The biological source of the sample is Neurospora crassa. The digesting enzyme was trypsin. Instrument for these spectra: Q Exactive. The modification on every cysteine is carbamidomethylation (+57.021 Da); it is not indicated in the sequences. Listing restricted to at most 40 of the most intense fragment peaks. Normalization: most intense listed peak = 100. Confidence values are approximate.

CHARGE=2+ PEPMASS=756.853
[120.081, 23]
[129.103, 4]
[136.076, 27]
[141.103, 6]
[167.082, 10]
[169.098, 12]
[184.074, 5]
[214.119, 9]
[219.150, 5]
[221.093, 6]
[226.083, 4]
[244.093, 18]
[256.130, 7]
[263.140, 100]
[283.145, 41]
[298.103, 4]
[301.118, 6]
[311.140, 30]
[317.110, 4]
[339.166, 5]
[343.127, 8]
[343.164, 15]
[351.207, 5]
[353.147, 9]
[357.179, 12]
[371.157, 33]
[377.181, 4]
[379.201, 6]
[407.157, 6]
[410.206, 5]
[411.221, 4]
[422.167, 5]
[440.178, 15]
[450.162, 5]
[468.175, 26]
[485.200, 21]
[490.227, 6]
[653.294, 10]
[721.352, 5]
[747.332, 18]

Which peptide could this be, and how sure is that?
YFVNEIPASDNPF - 99%

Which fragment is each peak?
m/z 263.140: y2
m/z 377.181: y3
m/z 747.332: y7
m/z 311.140: b2
m/z 410.206: b3
m/z 653.294: b5
m/z 283.145: a2
m/z 141.103: internal PA-CO
m/z 169.098: internal PA
m/z 214.119: internal VN
m/z 226.083: internal NE-H2O
m/z 244.093: internal NE
m/z 256.130: internal PAS
m/z 317.110: internal SDN
m/z 339.166: internal NEI-H2O
m/z 343.164: internal VNE
m/z 357.179: internal NEI
m/z 371.157: internal PASD
m/z 411.221: internal EIPA
m/z 485.200: internal PASDN
m/z 490.227: internal FVNE
m/z 120.081: immonium F
m/z 136.076: immonium Y